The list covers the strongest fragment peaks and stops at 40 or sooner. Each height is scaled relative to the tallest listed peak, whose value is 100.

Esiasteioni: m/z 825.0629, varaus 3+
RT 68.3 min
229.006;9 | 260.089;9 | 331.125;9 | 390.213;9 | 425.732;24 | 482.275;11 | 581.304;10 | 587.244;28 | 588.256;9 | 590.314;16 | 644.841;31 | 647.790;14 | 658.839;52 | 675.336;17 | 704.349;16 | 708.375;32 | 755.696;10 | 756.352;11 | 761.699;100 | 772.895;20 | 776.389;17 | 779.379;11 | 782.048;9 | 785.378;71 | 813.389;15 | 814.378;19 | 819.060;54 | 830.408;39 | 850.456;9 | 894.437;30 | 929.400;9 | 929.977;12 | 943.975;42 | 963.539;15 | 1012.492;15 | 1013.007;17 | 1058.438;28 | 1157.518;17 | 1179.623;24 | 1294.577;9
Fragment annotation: 587.244 y6; 814.378 y9; 929.400 y10; 1058.438 y11; 1157.518 y12; 1294.577 y13; 647.790 y13^2; 782.048 y23^3; 390.213 b7^2; 850.456 b8; 425.732 b8^2; 963.539 b9; 482.275 b9^2; 1179.623 b11; 590.314 b11^2; 658.839 b12^2; 708.375 b13^2; 772.895 b14^2; 830.408 b15^2; 894.437 b17^2; 943.975 b18^2; 1012.492 b19^2; 581.304 b11-H2O^2; 819.060 precursor-H2O^3; 260.089 internal-SGD; 331.125 internal-SGDA
Interpretation: EGRVISHAISEHVEDAGVHSGDAT (prob. 0.90)
Modified residues: none | Molecular formula: C102H161N33O39 | Calculated monoisotopic mass: 2472.1629 Da | Matched intensity: 62% | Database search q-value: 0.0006 | Cleavage: one end was not made by the enzyme | Residues whose order the peaks leave open: G2-H7, S10-E11, A16-G17, S20-T24

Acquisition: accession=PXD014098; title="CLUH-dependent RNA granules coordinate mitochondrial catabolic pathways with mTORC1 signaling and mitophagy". Organism(s): Mus musculus. The study asks how the mRNA-binding protein CLUH organises mitochondrial metabolism in liver cells in response to nutrients. Label-free proteomics compared primary hepatocytes from liver-specific Cluh knockout mice and wild-type littermates, under basal glucose-rich medium and after 2 h of HBSS starvation. The sample: material: primary hepatocytes; genotype: liver-specific Cluh knockout. Protease: trypsin. Instrument: Q Exactive, HCD.